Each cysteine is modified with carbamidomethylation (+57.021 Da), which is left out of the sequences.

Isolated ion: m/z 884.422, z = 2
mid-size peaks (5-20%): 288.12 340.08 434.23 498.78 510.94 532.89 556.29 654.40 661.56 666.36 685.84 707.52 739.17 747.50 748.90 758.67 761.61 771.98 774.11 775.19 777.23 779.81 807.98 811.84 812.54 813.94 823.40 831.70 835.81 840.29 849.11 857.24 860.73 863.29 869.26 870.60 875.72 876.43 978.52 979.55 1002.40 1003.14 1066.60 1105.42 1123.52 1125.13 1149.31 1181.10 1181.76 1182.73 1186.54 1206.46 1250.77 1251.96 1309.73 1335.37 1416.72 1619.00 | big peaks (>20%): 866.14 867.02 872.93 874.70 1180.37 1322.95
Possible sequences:
1) VSTSAAAGGSTTLN[Deamidated]DTWK (90%)
Chemical formula: C74H118N20O30
Calculated monoisotopic mass: 1766.8323 Da
Share of listed intensity explained: 12%
Backbone bonds with an ion: 7 of 17
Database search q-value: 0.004
Source protein: Glucoamylase (M408DRAFT_328496, A0A0C2WVD7)
Residues: 639-656
Organism: Serendipita vermifera
Observed mass: 1766.829 Da
Marked peaks: {"y3 +TWK": 434.23, "y6 +LN[Deamidated]D": 777.23, "y8 +TT": 979.55, "y9 +S": 1066.60, "y10 +G": 1123.52, "y11 +G": 1180.37, "b3 +VST": 288.12}

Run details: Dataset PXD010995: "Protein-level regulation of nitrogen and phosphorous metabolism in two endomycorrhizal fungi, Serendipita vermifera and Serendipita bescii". Sampled organism(s): Serendipita vermifera MAFF 305830. Fungal material lysed in SDS buffer, proteins TCA-precipitated, denatured, reduced and trypsin-digested; peptides analysed by two-dimensional LC-MS/MS on an LTQ Orbitrap. Recorded for this sample: method: 2D LC-MS/MS, LTQ Orbitrap. Peptides were produced with trypsin as the protease. Fragment tolerance: 0.5 m/z.